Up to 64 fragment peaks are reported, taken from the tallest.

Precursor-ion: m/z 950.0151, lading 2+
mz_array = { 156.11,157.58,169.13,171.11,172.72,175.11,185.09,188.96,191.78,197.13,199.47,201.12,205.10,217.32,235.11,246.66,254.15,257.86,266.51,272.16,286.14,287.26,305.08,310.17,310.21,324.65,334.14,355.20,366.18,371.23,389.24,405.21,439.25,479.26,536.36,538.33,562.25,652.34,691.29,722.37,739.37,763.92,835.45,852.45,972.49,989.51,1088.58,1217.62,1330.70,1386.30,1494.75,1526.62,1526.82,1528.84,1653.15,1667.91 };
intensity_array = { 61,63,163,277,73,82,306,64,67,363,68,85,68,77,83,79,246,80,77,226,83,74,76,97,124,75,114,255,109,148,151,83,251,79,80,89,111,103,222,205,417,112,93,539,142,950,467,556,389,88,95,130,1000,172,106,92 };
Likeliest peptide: AVTTPVIEVHISNTYAR(+28.03)
Probability correct: 85%
Formula: C85H139N23O26; Theoretical neutral mass: 1898.0262 Da; Matched intensity: 66%; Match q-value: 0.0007
Fragment assignments: 169.13 is internal-PV-CO | 171.11 is b2+ | 197.13 is internal-PV | 201.12 is internal-VT | 235.11 is internal-YA | 254.15 is b3-H2O+ | 272.16 is b3+ | 310.21 is internal-PVI | 355.20 is b4-H2O+ | 366.18 is internal-EVH | 439.25 is internal-PVIE | 479.26 is internal-IEVH | 652.34 is y5+ | 739.37 is y6+ | 763.92 is y13++ | 852.45 is y7+ | 972.49 is y8-NH3+ | 989.51 is y8+ | 1088.58 is y9+ | 1217.62 is y10+ | 1330.70 is y11+ | 1526.82 is y13+

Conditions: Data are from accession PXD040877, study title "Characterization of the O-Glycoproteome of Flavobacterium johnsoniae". The biological source of the sample is Flavobacterium johnsoniae UW101. Recorded for this sample: strain: UW101; material: soluble fraction; extract: SDS-PAGE gel bands, trypsin digest. The proteins underwent trypsin digestion. The instrument was Orbitrap Fusion Lumos.